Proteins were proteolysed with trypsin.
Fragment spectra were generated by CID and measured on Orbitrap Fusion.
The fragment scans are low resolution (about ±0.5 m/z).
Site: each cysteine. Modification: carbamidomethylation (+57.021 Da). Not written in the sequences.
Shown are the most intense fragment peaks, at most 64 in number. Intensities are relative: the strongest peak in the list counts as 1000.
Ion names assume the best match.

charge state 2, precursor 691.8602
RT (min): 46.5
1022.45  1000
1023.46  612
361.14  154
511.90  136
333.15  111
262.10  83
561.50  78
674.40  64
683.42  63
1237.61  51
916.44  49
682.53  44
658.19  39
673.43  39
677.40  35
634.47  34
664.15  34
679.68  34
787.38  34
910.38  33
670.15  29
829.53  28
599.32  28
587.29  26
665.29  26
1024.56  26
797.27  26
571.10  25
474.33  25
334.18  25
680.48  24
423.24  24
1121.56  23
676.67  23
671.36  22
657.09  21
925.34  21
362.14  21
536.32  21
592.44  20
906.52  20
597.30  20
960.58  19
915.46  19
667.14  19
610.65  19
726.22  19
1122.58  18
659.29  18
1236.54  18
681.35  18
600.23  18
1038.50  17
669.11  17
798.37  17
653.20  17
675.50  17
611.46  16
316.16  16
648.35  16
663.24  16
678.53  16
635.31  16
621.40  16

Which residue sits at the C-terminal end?
Lysine (K)

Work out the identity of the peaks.
- y3 +FEK, 423.24
- y4 +L, 536.32
- y5 +Q, 664.15
- y7 +NF, 925.34
- y8 +P, 1022.45
- y8(2+), 511.90
- y9 +V, 1121.56
- y9(2+), 561.50
- b3 +GGF, 262.10
- b4 +V, 361.14
- b8-18, 829.53
- a4, 333.15
- b4+i, 362.14
- y8+i, 1023.46
- y9+i, 1122.58

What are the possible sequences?
  GGFVPNFQLFEK (confident)

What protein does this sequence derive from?
Glutathione peroxidase 3 (GPX3, P22352), residues 126 to 137.

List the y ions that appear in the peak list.
y3, y4, y5, y7, y8 and y9.

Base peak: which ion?
m/z 1022.45: y8, the last 8 residues (PNFQLFEK), charge 1+.